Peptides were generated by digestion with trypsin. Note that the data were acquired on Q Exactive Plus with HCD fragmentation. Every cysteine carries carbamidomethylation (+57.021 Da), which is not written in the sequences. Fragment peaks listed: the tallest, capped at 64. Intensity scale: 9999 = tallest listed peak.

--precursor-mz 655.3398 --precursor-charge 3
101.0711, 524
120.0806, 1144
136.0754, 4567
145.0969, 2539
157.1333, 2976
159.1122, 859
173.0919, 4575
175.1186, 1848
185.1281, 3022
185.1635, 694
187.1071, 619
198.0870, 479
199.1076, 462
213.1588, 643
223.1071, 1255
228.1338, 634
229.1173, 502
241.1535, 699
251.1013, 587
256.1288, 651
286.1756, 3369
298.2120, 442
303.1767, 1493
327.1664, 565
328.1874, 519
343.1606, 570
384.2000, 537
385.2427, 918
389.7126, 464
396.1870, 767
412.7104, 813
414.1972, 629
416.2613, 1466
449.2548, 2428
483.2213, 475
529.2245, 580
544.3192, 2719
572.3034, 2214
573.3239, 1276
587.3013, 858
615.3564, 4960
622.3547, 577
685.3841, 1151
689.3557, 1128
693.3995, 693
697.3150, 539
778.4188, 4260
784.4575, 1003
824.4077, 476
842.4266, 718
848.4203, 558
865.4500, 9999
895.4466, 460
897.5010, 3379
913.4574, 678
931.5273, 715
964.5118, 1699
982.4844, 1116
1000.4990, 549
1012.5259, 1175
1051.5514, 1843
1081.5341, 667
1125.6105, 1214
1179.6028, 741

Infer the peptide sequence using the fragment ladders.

For precursor m/z 655.3398 and charge 3+: neutral mass 1962.998 Da.

y ions: C-terminus first, starting mass water plus a proton (19.018):
y1 175.1186: +156.1008 = R
y2 303.1767: +128.0581 = Q
y3 416.2613: +113.0846 = L/I
y4 544.3192: +128.0579 = Q
y5 615.3564: +71.0372 = A
y6 778.4188: +163.0624 = Y
y7 865.4500: +87.0312 = S
y8 964.5118: +99.0618 = V
y9 1051.5514: +87.0396 = S
y ion 1179.6028: +128.0514 = a gap that may be Q, or A + G (this step gives no order)
Gap between the last y ion and the whole peptide (MH+): 784.40 = an unresolved gap

b-ion series, N-terminus onward, starting at 1.007 (a proton):
b2 173.0919: +172.0846 = a gap that may be A + T (this step gives no order)
b3 286.1756: +113.0837 = L/I
b4 385.2427: +99.0671 = V
b6 587.3013: +202.0586 = a gap that may be A + M, or D + S (this step gives no order)
b ion 842.4266: +255.1253 = an unresolved gap
b ion 913.4574: +71.0308 = A
b ion 1000.4990: +87.0416 = S

From b 587.3013, y 1179.6028 and the neutral mass: 198.11 = a gap that may be P + T (this step gives no order)
From b 842.4266, y 1179.6028 and the neutral mass: 57.02 = G

These steps get as far as {172.0846}LV{202.0586}{198.11}GASVSYAQLQR, leaving the gaps open. Leu and Ile weigh the same, so both are written L.

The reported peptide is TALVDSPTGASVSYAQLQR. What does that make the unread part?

TA weighs 172.085, for the gap of 172.0846.
DS weighs 202.059, for the gap of 202.0586.
PT weighs 198.100, for the gap of 198.11.
Peptide mass: 1963.001 Da (calculated).

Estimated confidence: very strong, 99%
Peak labels:
y7 865.45
y5 615.36
b2 173.09
imm. Y 136.08
y6 778.42
b3 286.18
int. AL 185.13
int. AL-CO 157.13
y4 544.32
a2 145.10
y1 175.12
y9 1051.55
y8 964.51
y2 303.18
y3 416.26
int. SY-CO 223.11
y13++ 689.36
b11-H2O 982.48
b4 385.24
int. SV-CO 159.11
b6 587.30
y11 1179.60
b9 842.43
int. LV-CO 185.16
b10 913.46
int. PTG 256.13
int. LV 213.16
int. PTGAS 414.20
int. SV 187.11
int. SY 251.10
int. SPTG 343.16
int. PTGA 327.17
y7-NH3 848.42
b11 1000.50
imm. Q 101.07
int. LVD 328.19
b9-H2O 824.41
y6++ 389.71
int. PT 199.11
b10-H2O 895.45
Likely co-fragmented peptide: ESYFVIPQAEK [z=2] - y5 572.30, y6 685.38, y7 784.46, y8 931.53